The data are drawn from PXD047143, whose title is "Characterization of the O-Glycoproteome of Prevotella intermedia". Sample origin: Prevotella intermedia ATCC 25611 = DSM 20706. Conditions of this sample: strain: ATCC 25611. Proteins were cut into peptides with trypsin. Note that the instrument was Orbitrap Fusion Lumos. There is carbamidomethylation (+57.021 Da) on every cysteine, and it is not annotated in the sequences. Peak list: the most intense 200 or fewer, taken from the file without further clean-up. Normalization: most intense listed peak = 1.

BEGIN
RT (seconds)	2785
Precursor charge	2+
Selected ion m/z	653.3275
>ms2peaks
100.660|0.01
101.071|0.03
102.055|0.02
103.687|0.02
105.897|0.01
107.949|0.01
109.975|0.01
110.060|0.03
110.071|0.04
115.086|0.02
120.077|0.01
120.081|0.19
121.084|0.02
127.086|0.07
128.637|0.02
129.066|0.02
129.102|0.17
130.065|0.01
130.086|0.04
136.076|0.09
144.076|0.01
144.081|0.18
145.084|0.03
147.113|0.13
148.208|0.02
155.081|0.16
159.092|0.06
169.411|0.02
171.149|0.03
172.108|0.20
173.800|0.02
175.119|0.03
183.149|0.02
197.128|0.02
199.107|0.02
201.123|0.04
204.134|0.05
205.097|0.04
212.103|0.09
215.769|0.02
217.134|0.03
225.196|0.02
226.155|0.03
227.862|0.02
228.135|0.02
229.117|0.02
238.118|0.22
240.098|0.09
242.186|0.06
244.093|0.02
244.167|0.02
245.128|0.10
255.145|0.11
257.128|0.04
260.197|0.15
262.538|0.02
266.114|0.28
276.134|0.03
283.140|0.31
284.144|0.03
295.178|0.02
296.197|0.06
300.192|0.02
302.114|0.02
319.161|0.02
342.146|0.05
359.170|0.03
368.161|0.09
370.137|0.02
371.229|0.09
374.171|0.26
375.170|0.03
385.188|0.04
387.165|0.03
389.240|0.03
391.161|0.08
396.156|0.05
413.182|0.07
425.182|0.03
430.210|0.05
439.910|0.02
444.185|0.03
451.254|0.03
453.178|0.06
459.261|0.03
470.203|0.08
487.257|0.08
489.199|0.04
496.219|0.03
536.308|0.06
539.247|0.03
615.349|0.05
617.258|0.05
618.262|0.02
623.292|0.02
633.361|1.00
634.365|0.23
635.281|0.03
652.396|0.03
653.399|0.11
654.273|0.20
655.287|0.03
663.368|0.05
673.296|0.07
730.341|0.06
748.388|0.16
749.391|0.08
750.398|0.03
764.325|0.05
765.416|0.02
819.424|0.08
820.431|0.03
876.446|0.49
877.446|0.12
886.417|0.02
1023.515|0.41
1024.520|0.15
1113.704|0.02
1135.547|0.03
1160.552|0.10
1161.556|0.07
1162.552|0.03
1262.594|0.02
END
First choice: [+26.0157]-QQFGADPFELK
Estimated probability: 0.90
Precursor mass error: +0.3 ppm | Explained intensity: 63% | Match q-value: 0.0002 | Precursor neutral mass: 1304.640 Da | Stretches of unproven order: none
Matched peaks: 101.071 (Q immonium); 102.055 (E immonium); 120.081 (F immonium); 121.084 (F immonium+i); 127.086 (a1); 129.066 (internal-GA); 129.102 (y1-H2O); 130.086 (y1-NH3); 147.113 (y1); 155.081 (b1); 205.097 (internal-FG); 217.134 (internal-PF-CO); 242.186 (y2-H2O); 244.093 (internal-GAD); 245.128 (internal-PF); 255.145 (a2); 260.197 (y2); 266.114 (b2-NH3); 276.134 (internal-QF); 283.140 (b2); 284.144 (b2+i); 371.229 (y3-H2O); 374.171 (internal-PFE); 389.240 (y3); 391.161 (internal-FGAD); 413.182 (b3-NH3); 430.210 (b3); 470.203 (b4-NH3); 487.257 (internal-PFEL); 489.199 (internal-DPFE); 536.308 (y4); 615.349 (y5-H2O); 633.361 (y5); 634.365 (y5+i); 655.287 (b6-H2O); 673.296 (b6); 748.388 (y6); 749.391 (y6+i); 750.398 (y6+2i); 819.424 (y7); 820.431 (y7+i); 876.446 (y8); 877.446 (y8+i); 1023.515 (y9); 1024.520 (y9+i)